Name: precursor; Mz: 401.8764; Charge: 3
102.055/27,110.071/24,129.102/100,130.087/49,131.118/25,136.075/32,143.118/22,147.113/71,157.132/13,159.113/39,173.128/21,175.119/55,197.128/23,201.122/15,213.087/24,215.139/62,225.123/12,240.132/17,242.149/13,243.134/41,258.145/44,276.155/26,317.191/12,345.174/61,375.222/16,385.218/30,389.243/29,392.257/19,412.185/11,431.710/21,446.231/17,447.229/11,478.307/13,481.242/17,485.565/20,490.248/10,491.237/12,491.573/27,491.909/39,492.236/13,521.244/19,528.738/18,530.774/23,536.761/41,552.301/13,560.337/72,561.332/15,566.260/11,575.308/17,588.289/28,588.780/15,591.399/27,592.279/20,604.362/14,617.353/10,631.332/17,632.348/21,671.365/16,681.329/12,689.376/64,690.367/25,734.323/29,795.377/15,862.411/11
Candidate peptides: {"LEVKDEDVEK": "very high"}
PTMs: none; Chemical formula: C51H86N12O21; Bond coverage: 7 of 9; Measured neutral mass: 1202.607 Da; Order not fixed by the main ion series: L1-E2, D5-E6
Labelled peaks:
mz,ion
102.055,imm. E
129.102,y1-H2O
130.087,y1-NH3
147.113,y1
215.139,a2
225.123,b2-H2O
243.134,b2
258.145,y2-H2O
276.155,y2
375.222,y3
431.710,y7^2
481.242,y8^2
490.248,y4
536.761,y9-H2O^2
734.323,y6
862.411,y7

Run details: Species listed for the study: Cellulophaga lytica and Pseudosulfitobacter pseudonitzschiae. Sample details: material: cells from agar colonies; medium: RMAR agar (1.2% agar). Digestion enzyme: trypsin. Instrument: Orbitrap Exploris 480; fragmentation: HCD.